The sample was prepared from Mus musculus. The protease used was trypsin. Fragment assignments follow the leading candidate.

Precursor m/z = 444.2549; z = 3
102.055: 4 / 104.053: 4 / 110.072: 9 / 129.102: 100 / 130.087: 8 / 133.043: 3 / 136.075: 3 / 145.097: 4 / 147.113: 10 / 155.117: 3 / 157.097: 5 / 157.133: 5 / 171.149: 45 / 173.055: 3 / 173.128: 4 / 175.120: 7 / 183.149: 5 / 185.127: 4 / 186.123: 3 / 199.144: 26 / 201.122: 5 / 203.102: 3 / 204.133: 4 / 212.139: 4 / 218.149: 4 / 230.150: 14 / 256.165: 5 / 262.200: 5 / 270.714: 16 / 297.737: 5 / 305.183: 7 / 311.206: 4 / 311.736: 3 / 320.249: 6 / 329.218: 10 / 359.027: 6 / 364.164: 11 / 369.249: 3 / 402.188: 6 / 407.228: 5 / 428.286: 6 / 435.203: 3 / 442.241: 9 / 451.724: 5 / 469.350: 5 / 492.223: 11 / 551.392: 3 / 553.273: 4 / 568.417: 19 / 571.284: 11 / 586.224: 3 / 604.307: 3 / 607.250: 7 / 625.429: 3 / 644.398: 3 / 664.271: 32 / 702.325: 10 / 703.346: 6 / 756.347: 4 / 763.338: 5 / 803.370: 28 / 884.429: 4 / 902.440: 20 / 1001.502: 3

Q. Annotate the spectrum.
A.
| m/z | ion |
|---|---|
| 147.113 | y_1 |
| 204.133 | y_2 |
| 364.164 | y_3 |
| 435.203 | y_4 |
| 492.223 | y_5 |
| 607.250 | y_6 |
| 664.271 | y_7 |
| 763.338 | y_8 |
| 129.102 | b_2 2+ |
| 469.350 | b_4 |
| 568.417 | b_5 |
| 130.087 | y_1-NH3 |
| 186.123 | y_2-H2O |
| 551.392 | b_5-NH3 |
| 256.165 | internal VVG |
| 133.043 | Imm-C(cam) |

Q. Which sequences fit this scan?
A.
1. KKLVVVGDGAC[Carbamidomethyl]GK	0.99

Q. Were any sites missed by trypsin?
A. Missed after K1 and K2; count 2.